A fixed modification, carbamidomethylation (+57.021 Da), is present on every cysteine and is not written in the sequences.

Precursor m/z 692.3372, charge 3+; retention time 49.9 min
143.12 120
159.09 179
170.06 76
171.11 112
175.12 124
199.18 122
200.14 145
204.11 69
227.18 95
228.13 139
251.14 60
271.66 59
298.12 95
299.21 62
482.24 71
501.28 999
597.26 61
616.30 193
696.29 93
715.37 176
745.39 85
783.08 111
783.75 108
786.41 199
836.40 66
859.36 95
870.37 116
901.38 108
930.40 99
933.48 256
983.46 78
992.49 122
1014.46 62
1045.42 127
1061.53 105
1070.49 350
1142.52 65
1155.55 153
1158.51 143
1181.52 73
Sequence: AVGVDAGGCNIQFAVDPATGR
Estimated confidence: 0.99
PTMs: only the fixed ones
Calculated monoisotopic mass: 2073.9902 Da
Bonds covered: 10 of 20
Source protein: Carbamoyl phosphate synthase large chain (carB, Q0RF81)
Residues: 274-294
Observed mass: 2073.990 Da
Residues whose order the peaks leave open: A1-V2, V4-N10, P17-G20
Peak assignments: a2 (143.12); b2 (171.11); y1 (175.12); a3 (200.14); b3 (228.13); y5^2 (251.14); y5 (501.28); y6 (616.30); y7 (715.37); y8 (786.41); b10 (901.38); y9 (933.48); b11 (1014.46); y10 (1061.53); b12 (1142.52)
Probable second peptide in the scan: LLLDAYGYEGDR (2+, m/z 692.84): b2 (227.18); y6 (696.29); y7 (859.36); y8 (930.40); y9 (1045.42); y10 (1158.51)

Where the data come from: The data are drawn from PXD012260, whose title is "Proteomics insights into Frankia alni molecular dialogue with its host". This sample is of Frankia alni ACN14a origin. Experimental condition: strain: ACN14a. Enzymatic digestion was performed using trypsin. The peptides were measured on Q Exactive.